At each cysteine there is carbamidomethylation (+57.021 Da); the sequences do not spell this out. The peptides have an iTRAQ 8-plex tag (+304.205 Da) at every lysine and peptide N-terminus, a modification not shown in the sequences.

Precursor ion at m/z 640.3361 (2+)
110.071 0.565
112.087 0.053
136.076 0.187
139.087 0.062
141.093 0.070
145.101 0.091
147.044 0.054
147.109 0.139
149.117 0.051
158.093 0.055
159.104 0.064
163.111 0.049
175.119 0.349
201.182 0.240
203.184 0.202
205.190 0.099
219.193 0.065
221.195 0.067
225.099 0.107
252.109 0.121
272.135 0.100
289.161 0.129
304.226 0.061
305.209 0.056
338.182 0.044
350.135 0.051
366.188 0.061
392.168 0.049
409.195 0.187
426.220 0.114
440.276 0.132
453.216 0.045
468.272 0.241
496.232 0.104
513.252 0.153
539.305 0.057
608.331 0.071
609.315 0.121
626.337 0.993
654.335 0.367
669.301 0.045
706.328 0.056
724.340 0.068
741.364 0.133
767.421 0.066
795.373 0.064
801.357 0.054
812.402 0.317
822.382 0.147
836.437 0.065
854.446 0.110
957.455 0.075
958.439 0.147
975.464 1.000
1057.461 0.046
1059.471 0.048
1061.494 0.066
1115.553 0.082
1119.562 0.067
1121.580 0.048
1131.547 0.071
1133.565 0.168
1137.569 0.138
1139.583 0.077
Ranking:
1) YADLSHNR: 0.99
Formula: C48[13C]7H86N17[15N]O17; Intensity explained: 56%; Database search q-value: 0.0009; Residues the ladder does not order: none
Interpreted peaks: 110.071 is imm. H, 112.087 is imm. R-NH3, 136.076 is imm. Y, 158.093 is y1-NH3, 175.119 is y1, 225.099 is int(SH), 252.109 is int(HN), 272.135 is y2-NH3, 289.161 is y2, 338.182 is int(LSH), 409.195 is y3-NH3, 426.220 is y3, 440.276 is a1, 468.272 is b1, 496.232 is y4-NH3, 513.252 is y4, 539.305 is b2, 608.331 is y5-H2O, 609.315 is y5-NH3, 626.337 is y5, 654.335 is b3, 724.340 is y6-NH3, 741.364 is y6, 767.421 is b4, 795.373 is y7-NH3, 812.402 is y7, 836.437 is b5-H2O, 854.446 is b5

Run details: Origin (species): Capra hircus. The sample: strain: Anhui white goat; material: ovary; itraq mix: prepubertal and pubertal ovaries. For digestion, trypsin was used. The mass spectrometer used for acquisition was Q Exactive HF.